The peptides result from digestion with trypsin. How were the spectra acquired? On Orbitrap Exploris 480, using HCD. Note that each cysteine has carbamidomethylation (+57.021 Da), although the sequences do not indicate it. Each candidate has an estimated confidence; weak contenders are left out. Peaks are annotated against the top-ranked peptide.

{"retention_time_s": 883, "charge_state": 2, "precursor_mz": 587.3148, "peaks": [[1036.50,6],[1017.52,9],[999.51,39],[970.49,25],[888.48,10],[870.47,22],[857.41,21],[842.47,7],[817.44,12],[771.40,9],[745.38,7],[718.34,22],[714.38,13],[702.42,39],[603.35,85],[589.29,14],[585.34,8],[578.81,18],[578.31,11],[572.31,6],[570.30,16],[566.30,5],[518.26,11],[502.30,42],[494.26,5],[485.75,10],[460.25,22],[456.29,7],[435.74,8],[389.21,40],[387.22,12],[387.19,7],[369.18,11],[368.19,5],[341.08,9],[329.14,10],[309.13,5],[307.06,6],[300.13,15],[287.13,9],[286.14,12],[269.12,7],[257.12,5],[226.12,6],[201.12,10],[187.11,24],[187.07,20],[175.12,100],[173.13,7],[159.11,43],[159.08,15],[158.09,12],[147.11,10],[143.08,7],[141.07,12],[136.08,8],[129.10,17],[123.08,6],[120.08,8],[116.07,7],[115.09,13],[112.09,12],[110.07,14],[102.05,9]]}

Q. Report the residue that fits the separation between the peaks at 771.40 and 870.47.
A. Peak-to-peak difference 99.07; matches valine (V), residue mass 99.07.

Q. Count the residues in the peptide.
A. Number of residues: 10.

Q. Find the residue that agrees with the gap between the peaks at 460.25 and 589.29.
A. A difference of 129.04 is observed; it matches glutamate (E), residue mass 129.04.

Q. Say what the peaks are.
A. immonium E 102.05; immonium R-NH3 112.09; y1-NH3 158.09; internal EG-CO 159.08; a2 159.11; y1 175.12; internal EG 187.07; b2 187.11; internal EGV 286.14; y2-NH3 287.13; b8 2+ 435.74; b4 456.29; y4 460.25; y8-NH3 2+ 485.75; y8 2+ 494.26; precursor-H2O 2+ 578.31; precursor-NH3 2+ 578.81; b5 585.34; y5 589.29; b6 714.38; y6 718.34; b7 771.40; a8 842.47; y7-NH3 857.41; b8 870.47; y8-NH3 970.49; b9 999.51

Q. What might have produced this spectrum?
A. SVIREEGVER (99%)

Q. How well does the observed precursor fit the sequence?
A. m/z calculated: 587.3148. Resulting error: +0.1 ppm.

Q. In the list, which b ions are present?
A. b2, b4, b5, b6, b7, b8 and b9.

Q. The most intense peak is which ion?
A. Peak m/z 175.12 -> y1: the last residue (R), charge 1+.